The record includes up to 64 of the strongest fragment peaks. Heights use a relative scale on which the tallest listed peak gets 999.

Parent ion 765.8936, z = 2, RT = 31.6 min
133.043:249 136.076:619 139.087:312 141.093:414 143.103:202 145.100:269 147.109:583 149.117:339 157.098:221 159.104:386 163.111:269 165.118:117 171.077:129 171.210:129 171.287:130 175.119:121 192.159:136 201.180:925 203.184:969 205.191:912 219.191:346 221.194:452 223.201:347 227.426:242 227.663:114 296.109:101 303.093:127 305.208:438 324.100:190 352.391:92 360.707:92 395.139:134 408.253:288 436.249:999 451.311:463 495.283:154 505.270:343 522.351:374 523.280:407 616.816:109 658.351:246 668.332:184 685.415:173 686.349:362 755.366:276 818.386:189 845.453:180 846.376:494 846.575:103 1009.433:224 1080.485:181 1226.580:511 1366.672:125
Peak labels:
y1+ +K(itraq8)	451.311
y2+ +A	522.351
y3+ +Y	685.415
y4+ +C(cam)	845.453
b1+ +(itraq8)-M	436.249
b2+ +S	523.280
b3+ +Y	686.349
b4+ +C(cam)	846.376
b5+ +Y	1009.433
b6+ +A	1080.485
b2-H2O+	505.270
b3-H2O+	668.332
a1+	408.253
a2+	495.283
a3+	658.351
internal C(cam)YA	395.139
imm. C(cam)	133.043
imm. Y	136.076
whole tag	305.208
Peptide candidates:
- (itraq8)-MSYC(cam)YAK(itraq8) | very strong, 99%
Chemical formula: C54[13C]14H107N15[15N]2O18S2
Explained intensity: 39%
Observed mass: 1529.773 Da

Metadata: The sample material stems from Capra hircus. Sample conditions: strain: Anhui white goat; material: ovary; itraq mix: prepubertal and pubertal ovaries. Peptides were produced with trypsin as the protease. MS/MS acquired on Q Exactive HF.